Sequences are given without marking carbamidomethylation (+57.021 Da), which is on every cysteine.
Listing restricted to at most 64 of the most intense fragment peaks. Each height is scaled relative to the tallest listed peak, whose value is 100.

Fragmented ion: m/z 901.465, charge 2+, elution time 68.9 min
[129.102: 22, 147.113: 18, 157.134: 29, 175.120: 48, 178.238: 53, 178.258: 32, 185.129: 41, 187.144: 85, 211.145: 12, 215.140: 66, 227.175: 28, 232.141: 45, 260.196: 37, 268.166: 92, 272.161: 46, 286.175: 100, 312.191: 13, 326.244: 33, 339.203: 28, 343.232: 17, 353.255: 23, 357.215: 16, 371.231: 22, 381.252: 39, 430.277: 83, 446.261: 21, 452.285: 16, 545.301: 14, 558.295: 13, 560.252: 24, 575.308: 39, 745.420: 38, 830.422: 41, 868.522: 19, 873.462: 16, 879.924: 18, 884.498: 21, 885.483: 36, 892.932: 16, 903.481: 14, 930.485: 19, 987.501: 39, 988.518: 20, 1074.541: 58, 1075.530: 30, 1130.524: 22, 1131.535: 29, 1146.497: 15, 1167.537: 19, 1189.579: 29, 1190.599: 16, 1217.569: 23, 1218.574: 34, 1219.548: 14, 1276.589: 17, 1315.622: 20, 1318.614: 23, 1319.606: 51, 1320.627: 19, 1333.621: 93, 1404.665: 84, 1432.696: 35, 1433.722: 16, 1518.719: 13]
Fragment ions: {"y1": 175.120, "y4": 430.277, "y5": 545.301, "y8": 830.422, "y12": 1130.524, "y13": 1217.569, "y14": 1318.614, "b2": 215.140, "b3": 272.161, "b4": 371.231, "a2": 187.144, "a4": 343.232, "precursor-17(2+)": 892.932, "y12 isotope": 1131.535, "y13 isotope": 1218.574}
Shortlist: {"TIGVLTSGGDAPGMN[+0.9840]AAIR": "secure, 98%"}
Chemical formula: C75H128N22O27S | Monoisotopic mass: 1800.9040 Da | Bonds covered: 10 of 18 | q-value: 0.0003 | Measured neutral mass: 1800.915 Da | Residues whose order the peaks leave open: T1-I2, G8-A11, P12-M14, A16-I18

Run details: Material from Moorella thermoacetica ATCC 39073 was analysed. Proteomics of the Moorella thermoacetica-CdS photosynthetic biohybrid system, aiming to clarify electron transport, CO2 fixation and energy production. Experimental condition: strain: ATCC 39073. Enzyme used for proteolysis: trypsin. Tandem mass spectra were obtained on Orbitrap Fusion Lumos by means of HCD fragmentation.